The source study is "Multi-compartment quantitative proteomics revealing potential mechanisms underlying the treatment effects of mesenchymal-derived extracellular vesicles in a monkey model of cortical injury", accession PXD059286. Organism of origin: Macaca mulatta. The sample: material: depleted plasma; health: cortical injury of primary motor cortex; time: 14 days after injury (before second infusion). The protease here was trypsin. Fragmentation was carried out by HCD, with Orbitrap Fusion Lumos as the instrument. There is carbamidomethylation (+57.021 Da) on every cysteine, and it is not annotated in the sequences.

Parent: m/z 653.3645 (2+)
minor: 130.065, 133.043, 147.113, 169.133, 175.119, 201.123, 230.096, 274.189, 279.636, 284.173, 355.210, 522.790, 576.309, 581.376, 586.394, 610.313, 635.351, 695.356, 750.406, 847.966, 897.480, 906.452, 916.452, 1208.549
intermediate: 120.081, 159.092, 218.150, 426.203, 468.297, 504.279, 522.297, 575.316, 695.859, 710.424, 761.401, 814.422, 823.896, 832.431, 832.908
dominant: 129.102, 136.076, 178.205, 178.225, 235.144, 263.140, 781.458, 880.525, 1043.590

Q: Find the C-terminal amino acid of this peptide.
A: Lysine, K.

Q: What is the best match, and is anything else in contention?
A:
1) YVYVAELLAHK (prob. 99%)

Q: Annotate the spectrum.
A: y1-H2O+ = 129.102, imm Y = 136.076, y1+ = 147.113, a2+ = 235.144, b2+ = 263.140, y2+ = 284.173, y3+ = 355.210, b3+ = 426.203, y4+ = 468.297, y9++ = 522.297, y5+ = 581.376, y6+ = 710.424, y7+ = 781.458, y8+ = 880.525, y9+ = 1043.590

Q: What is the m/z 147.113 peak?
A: Assignment for m/z 147.113: y1+, i.e. the last residue (K), charge 1+.

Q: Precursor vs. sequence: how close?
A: Since the calculated m/z is 653.3637, the error works out to +1.2 ppm.